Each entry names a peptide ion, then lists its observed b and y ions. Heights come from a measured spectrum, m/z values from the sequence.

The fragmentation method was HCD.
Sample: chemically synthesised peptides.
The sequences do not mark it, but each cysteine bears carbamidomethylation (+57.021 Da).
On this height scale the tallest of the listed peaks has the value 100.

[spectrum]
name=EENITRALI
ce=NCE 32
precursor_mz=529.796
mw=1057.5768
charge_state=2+
# mass;height;Ion
132.102;22;y1
245.186;5;y2
259.092;14;b2
372.188;2;b6^2+
373.135;9;b3
407.706;2;b7^2+
472.324;13;y4
573.372;100;y5
686.456;27;y6
743.368;5;b6
800.499;60;y7
814.405;18;b7
927.489;10;b8
929.541;4;y8

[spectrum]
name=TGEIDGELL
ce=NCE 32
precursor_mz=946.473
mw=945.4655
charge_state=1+
# mass;height;Ion
159.076;21;b2
245.186;13;y2
288.119;100;b3
401.203;20;b4
516.230;23;b5
573.251;9;b6
702.294;29;b7
815.378;10;b8

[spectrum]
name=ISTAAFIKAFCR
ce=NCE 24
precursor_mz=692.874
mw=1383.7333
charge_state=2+
# mass;height;Ion
175.119;16;y1
201.123;9;b2
373.208;7;b4
444.245;19;b5
471.255;6;y7^2+
482.218;29;y3
506.773;19;y8^2+
542.292;22;y9^2+
553.255;72;y4
591.314;28;b6
592.816;100;y10^2+
636.332;90;y11^2+
681.350;89;y5
704.398;21;b7
794.434;65;y6
903.530;7;b9
941.503;89;y7
1012.540;53;y8
1184.625;16;y10

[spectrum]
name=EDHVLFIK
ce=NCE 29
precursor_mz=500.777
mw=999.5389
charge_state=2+
# mass;height;Ion
147.113;100;y1
245.077;4;b2
260.197;35;y2
371.182;1;b6^2+
378.742;88;y6^2+
382.136;40;b3
407.265;27;y3
436.255;27;y7^2+
481.204;29;b4
520.349;46;y4
594.288;41;b5
619.418;44;y5
741.357;55;b6
756.477;13;y6
854.441;11;b7
871.504;4;y7

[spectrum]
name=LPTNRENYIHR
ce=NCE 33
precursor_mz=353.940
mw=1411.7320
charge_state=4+
# mass;height;Ion
156.593;3;y2^2+
175.119;86;y1
312.178;47;y2
425.262;22;y3
494.260;3;y7^2+
551.281;31;y8^2+
551.288;31;b9^2+
588.325;13;y4
601.805;100;y9^2+
702.368;8;y5
831.411;9;y6

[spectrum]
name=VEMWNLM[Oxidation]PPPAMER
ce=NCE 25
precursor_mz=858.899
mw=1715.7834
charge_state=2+
# mass;height;Ion
175.119;2;y1
229.118;3;b2
360.159;5;b3
546.238;2;b4
603.292;2;y5
660.281;3;b5
679.323;4;y11^2+
700.345;4;y6
744.843;2;y12^2+
773.365;5;b6
797.397;100;y7
920.400;13;b7
944.433;18;y8
1057.517;5;y9
1171.560;8;y10
1357.639;3;y11

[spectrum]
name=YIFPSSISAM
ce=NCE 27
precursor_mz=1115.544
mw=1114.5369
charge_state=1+
# mass;height;Ion
150.058;1;y1
221.095;1;y2
277.155;17;b2
308.127;2;y3
421.212;1;y4
424.223;11;b3
508.244;2;y5
521.276;4;b4
595.276;1;y6
608.308;4;b5
692.328;100;y7
695.340;14;b6
808.424;13;b7
839.397;49;y8
895.456;5;b8
952.481;1;y9
966.493;6;b9

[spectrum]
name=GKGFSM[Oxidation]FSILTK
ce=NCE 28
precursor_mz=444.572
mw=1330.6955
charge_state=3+
# mass;height;Ion
147.113;50;y1
186.124;24;b2
248.160;58;y2
281.184;4;y5^2+
312.644;8;b6^2+
354.718;5;y6^2+
361.245;59;y3
390.214;6;b4
428.236;10;y7^2+
429.694;6;b8^2+
471.752;2;y8^2+
474.329;58;y4
477.246;15;b5
561.361;100;y5
624.281;37;b6
708.429;85;y6
771.349;8;b7
858.381;5;b8
942.496;6;y8
971.466;2;b9

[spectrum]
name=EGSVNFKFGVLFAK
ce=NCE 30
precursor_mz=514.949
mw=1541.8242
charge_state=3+
# mass;height;Ion
147.113;24;y1
187.071;6;b2
218.150;23;y2
239.655;4;y4^2+
365.218;30;y3
455.281;18;y8^2+
478.302;39;y4
528.816;38;y9^2+
585.837;100;y10^2+
634.392;48;y6
635.371;31;y11^2+
678.887;17;y12^2+
707.398;16;y13^2+
781.461;66;y7
909.556;15;y8
1056.624;6;y9